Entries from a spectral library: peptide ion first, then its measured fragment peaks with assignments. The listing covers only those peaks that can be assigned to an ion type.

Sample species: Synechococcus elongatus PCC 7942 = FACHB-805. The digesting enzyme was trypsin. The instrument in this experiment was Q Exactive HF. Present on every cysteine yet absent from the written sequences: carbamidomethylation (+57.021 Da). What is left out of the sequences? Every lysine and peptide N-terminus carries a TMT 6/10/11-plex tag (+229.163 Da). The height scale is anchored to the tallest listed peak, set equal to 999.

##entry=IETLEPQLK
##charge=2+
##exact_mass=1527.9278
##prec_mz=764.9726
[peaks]
230.170,"999" "tag ion"
315.260,"153" "a1"
343.254,"243" "b1"
376.276,"279" "y1"
472.297,"97" "b2"
489.360,"75" "y2"
573.345,"101" "b3"
686.430,"78" "b4"
714.471,"266" "y4"
815.471,"173" "b5"
843.514,"33" "y5"
END
Estimated confidence: near certain

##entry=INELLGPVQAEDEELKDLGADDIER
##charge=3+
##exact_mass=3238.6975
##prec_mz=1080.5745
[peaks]
155.082,"76" "GP internal"
158.093,"57" "y1-NH3"
169.134,"122" "PV-CO internal"
175.119,"604" "y1"
197.129,"71" "PV internal"
230.170,"999" "tag ion"
244.093,"101" "NE internal"
254.150,"54" "GPV internal"
287.135,"58" "y2-NH3"
304.162,"59" "y2"
315.260,"256" "a1"
325.187,"76" "PVQ internal"
343.254,"316" "b1"
357.177,"88" "NEL internal"
382.209,"50" "GPVQ internal"
417.246,"528" "y3"
457.297,"173" "b2"
532.273,"433" "y4"
558.345,"176" "a3"
586.340,"604" "b3"
647.300,"50" "y5"
671.430,"120" "a4"
699.424,"590" "b4"
737.410,"86" "y11++"
775.358,"135" "y7"
784.513,"69" "a5"
801.930,"47" "y12++"
812.508,"479" "b5"
866.452,"201" "y13++"
869.530,"368" "b6"
888.443,"474" "y8"
923.965,"42" "y14++"
1003.470,"132" "y9"
1065.652,"102" "b8"
1176.639,"104" "b17++"
1186.096,"66" "y19++"
1193.711,"57" "b9"
1214.606,"143" "y20++"
1271.149,"65" "y21++"
1412.236,"51" "b22++"
1508.818,"57" "b12"
END
Estimated confidence: near certain